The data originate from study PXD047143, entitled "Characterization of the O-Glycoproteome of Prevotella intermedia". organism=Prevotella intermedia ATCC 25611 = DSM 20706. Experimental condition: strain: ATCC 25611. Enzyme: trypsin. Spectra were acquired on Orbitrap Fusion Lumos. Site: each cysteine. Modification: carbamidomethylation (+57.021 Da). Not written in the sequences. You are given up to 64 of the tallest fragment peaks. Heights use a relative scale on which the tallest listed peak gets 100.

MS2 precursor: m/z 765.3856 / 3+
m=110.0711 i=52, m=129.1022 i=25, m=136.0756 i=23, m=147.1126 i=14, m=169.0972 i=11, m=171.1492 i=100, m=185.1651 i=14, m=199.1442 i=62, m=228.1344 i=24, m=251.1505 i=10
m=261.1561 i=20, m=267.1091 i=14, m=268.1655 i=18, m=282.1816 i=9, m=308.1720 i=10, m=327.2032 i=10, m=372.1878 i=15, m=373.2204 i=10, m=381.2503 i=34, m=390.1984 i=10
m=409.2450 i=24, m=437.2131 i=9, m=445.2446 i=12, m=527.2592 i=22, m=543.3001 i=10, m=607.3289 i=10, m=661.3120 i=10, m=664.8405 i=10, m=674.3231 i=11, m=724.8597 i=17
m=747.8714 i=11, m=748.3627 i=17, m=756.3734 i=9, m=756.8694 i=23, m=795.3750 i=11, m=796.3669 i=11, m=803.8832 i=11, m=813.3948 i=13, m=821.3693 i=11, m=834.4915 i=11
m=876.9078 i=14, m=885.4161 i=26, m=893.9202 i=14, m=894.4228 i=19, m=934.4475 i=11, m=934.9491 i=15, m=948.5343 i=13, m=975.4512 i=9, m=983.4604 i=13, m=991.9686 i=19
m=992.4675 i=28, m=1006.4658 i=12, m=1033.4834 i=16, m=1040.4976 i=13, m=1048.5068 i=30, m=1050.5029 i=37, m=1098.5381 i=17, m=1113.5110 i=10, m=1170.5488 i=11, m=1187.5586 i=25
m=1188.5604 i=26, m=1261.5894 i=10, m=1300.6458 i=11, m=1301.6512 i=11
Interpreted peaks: 147.1126 [y1 +K], 261.1561 [y2 +N], 390.1984 [y3 +E], 527.2592 [y4 +H], 674.3231 [y5 +F], 1050.5029 [y9], 1187.5586 [y10 +H], 1300.6458 [y11 +L], 747.8714 [y13(2+) +GH], 893.9202 [y15(2+) +YE], 991.9686 [y17(2+) +N[Ammonia-loss]V], 1048.5068 [y18(2+) +I], 199.1442 [b2 +VV], 409.2450 [b4 +IN[Ammonia-loss]], 1301.6512 [b12], 129.1022 [y1-H2O], 372.1878 [y3-H2O], 756.3734 [y6-NH3], 813.3948 [y7-NH3], 1033.4834 [y9-NH3], 1170.5488 [y10-NH3], 803.8832 [y14-NH3(2+)], 885.4161 [y15-NH3(2+)], 934.4475 [y16-H2O(2+)], 934.9491 [y16-NH3(2+)], 983.4604 [y17-NH3(2+)], 171.1492 [a2], 381.2503 [a4], 251.1505 [int. HL], 267.1091 [int. HE], 308.1720 [int. GHL], 437.2131 [int. EGHL], 110.0711 [imm. H], 136.0756 [imm. Y], 894.4228 [y15(2+) isotope], 992.4675 [y17(2+) isotope], 1188.5604 [y10 isotope]
ID: VVIN[Ammonia-loss]VYEGHLHGYGVFHENK
Probability: 0.70
Next best: none
Observed mass: 2293.135 Da